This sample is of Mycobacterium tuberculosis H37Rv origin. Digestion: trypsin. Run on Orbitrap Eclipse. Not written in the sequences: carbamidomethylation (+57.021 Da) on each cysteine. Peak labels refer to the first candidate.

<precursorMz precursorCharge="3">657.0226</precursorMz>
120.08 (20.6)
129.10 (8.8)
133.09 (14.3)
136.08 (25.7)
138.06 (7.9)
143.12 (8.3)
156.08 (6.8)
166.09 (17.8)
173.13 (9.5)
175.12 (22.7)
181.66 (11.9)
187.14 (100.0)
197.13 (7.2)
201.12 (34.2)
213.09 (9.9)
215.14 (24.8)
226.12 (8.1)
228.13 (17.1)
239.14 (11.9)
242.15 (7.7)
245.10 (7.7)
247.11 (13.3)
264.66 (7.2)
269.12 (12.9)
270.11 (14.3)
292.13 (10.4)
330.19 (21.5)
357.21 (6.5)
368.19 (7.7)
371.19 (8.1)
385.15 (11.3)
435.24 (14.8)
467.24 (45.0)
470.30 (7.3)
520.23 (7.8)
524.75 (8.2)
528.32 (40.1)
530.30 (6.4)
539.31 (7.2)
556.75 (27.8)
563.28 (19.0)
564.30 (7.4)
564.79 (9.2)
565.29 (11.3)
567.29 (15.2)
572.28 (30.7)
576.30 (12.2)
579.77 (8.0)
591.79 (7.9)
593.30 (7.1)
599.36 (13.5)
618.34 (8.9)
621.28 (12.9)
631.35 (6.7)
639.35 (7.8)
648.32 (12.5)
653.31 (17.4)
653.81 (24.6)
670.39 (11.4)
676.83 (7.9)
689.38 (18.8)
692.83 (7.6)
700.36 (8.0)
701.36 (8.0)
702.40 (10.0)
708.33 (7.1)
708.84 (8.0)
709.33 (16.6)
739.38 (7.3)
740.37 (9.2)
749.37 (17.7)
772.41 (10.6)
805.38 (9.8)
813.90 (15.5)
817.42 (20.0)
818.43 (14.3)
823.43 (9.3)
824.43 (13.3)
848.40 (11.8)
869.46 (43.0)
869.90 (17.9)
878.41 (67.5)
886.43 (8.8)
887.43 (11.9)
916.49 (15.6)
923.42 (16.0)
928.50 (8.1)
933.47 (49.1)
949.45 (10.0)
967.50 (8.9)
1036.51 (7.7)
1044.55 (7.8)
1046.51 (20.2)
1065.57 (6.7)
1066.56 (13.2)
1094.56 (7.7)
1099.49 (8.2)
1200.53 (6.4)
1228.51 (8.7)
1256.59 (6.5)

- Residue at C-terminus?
  Arginine (R).

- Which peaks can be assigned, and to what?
  175.12 is y1, 520.23 is y4, 621.28 is y5, 848.40 is y8, 949.45 is y9, 1046.51 is y10, 572.28 is y11++, 928.50 is y19++, 215.14 is b2, 470.30 is b5, 591.79 is y12-H2O++, 869.46 is y18-NH3++, 197.13 is b2-H2O, 187.14 is a2, 228.13 is int(GGL), 357.21 is int(TGVV)

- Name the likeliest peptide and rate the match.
  LTGVVVVTGPPTGGLTQCGR
Posterior probability: 0.99
Alternative assignments: nothing close

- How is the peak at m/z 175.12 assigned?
  The peak at m/z 175.12 comes from y1, that is, the last residue (R), charge 1+.

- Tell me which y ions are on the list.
  y1, y4, y5, y8, y9, y10, y11 and y19.

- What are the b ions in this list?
  b2 and b5.